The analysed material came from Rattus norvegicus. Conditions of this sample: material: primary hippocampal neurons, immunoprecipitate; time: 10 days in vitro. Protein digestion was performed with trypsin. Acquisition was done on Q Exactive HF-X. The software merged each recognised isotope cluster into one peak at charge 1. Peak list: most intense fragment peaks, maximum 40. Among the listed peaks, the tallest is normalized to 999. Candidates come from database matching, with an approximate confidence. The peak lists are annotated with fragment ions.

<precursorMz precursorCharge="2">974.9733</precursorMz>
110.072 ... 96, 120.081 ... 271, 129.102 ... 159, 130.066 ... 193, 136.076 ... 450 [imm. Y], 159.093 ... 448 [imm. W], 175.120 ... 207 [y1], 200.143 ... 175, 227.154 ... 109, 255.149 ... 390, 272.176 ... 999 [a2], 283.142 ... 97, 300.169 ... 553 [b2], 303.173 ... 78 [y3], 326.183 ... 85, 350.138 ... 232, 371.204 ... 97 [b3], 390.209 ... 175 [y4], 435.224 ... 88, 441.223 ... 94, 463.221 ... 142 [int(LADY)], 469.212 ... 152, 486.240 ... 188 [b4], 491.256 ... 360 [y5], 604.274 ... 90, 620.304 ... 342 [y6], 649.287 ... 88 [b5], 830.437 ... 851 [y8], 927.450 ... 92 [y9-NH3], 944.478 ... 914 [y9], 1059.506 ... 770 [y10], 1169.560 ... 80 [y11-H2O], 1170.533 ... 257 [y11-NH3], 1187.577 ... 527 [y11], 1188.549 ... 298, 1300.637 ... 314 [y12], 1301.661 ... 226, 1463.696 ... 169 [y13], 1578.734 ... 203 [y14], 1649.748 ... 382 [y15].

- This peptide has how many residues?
  Its length is 17 residues.

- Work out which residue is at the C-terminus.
  Arginine, R.

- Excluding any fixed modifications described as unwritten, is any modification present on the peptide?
  No reportable modification.

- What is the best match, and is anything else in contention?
  WLADYLQDNPIETSGAR, very strong

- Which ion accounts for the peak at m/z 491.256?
  m/z 491.256 is assigned as y5, that is, the last 5 residues (TSGAR), charge 1+.

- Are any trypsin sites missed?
  It has none.

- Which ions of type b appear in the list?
  b2, b3, b4 and b5.